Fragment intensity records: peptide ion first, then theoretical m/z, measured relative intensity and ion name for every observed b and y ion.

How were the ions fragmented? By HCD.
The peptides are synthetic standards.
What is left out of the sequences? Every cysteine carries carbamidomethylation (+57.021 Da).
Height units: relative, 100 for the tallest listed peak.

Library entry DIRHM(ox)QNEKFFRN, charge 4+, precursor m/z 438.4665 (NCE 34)
133.061 8 y1
193.113 1 b3++
218.619 2 y3++
229.118 3 b2
261.643 19 b4++
289.162 18 y2
292.153 15 y4++
318.831 4 y7+++
335.160 4 b5++
356.200 6 y5++
385.219 18 b3
390.189 4 b9+++
399.190 9 b6++
420.722 4 y6++
436.230 92 y3
439.212 8 b10+++
456.211 28 b7++
456.216 28 y10+++
477.743 6 y7++
508.249 14 y11+++
520.733 16 b8++
522.278 28 b4
540.268 3 b12+++
541.773 4 y8++
545.944 2 y12+++
583.299 100 y4
584.780 4 b9++
615.290 3 y9++
669.314 3 b5
711.394 7 y5
840.436 2 y6
954.479 1 y7

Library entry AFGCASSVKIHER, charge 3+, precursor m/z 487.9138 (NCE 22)
175.119 1 y1
219.113 10 b2
221.114 1 y3++
276.134 1 b3
277.656 1 y4++
304.162 1 y2
341.703 1 y5++
391.238 1 y6++
434.754 1 y7++
436.165 1 b4
441.220 1 y3
454.718 1 b9++
478.270 3 y8++
507.202 1 b5
511.260 1 b10++
513.788 5 y9++
554.305 1 y4
593.803 6 y10++
622.314 100 y11++
644.311 1 b12++
682.399 1 y5
695.848 7 y12++
781.468 1 y6
868.500 1 y7
908.429 1 b9
955.532 1 y8
1021.514 1 b10
1026.569 1 y9

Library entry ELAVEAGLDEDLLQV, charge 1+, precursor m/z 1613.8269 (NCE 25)
783.425 23 b8
898.452 22 b9
1027.494 24 b10
1142.521 67 b11
1255.605 100 b12
1368.689 63 b13
1496.748 19 b14

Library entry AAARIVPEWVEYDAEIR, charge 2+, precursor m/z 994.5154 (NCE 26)
175.119 26 y1
288.203 66 y2
370.220 10 b4
488.283 100 y4
582.372 22 b6
750.878 26 b13++
766.373 24 y6
808.468 60 b8
1093.615 6 b10
1180.563 22 y9
1222.658 19 b11
1406.659 27 y11
1500.748 66 b13
1505.727 6 y12
1700.828 6 b15

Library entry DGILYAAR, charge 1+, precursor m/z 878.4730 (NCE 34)
173.056 1 b2
175.119 35 y1
246.156 5 y2
286.140 44 b3
317.193 6 y3
399.224 24 b4
480.257 5 y4
562.287 7 b5
593.341 3 y5
633.324 5 b6
704.361 2 b7
706.425 1 y6
763.446 100 y7

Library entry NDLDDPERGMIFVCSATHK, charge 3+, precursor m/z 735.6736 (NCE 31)
147.113 15 y1
230.077 82 b2
284.172 24 y2
343.161 32 b3
352.163 9 y6++
385.219 11 y3
401.697 10 y7++
456.257 7 y4
458.188 8 b4
475.232 12 y8++
506.720 4 b9++
543.289 24 y5
572.240 6 b10++
573.215 3 b5
628.782 4 b11++
702.317 3 b12++
703.319 60 y6
703.855 9 y12++
802.388 42 y7
816.903 100 y14++
874.416 35 y15++
931.930 78 y16++
949.456 43 y8
988.472 49 y17++
1012.433 12 b9
1045.985 12 y18++
1062.540 7 y9
1143.474 25 b10
1256.558 19 b11
1403.626 3 b12